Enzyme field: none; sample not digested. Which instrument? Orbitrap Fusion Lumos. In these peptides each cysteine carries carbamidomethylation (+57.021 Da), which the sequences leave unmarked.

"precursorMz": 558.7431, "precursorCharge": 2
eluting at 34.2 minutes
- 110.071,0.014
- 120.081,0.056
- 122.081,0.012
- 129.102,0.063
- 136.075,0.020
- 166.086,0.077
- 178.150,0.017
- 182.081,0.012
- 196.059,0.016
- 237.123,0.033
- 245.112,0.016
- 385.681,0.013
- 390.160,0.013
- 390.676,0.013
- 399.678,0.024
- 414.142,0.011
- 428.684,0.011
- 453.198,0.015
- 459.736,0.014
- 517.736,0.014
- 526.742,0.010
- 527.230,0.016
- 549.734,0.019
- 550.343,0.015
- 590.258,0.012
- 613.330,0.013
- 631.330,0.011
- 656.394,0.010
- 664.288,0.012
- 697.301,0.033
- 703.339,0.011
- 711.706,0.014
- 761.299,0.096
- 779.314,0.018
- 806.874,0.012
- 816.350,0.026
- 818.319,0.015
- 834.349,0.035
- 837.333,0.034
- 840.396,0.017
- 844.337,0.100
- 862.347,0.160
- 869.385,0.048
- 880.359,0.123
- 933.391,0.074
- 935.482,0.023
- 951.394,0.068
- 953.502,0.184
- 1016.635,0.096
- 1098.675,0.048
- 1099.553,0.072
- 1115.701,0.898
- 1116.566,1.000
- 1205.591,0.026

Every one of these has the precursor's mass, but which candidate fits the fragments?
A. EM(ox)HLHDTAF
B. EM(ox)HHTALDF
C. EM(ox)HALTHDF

Answer: A, EM(ox)HLHDTAF. Matched b and y ions: 13 for A, 5 for B and 5 for C.

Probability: 99%
Matched peaks: {"166.086": "y1", "237.123": "y2", "453.198": "y4", "590.258": "y5", "703.339": "y6", "840.396": "y7", "414.142": "b3", "527.230": "b4", "664.288": "b5", "779.314": "b6", "390.160": "b6++", "880.359": "b7", "951.394": "b8", "761.299": "b6-H2O", "862.347": "b7-H2O", "933.391": "b8-H2O", "526.742": "precursor-CH4SO++", "549.734": "precursor-H2O++", "110.071": "imm H", "120.081": "imm F"}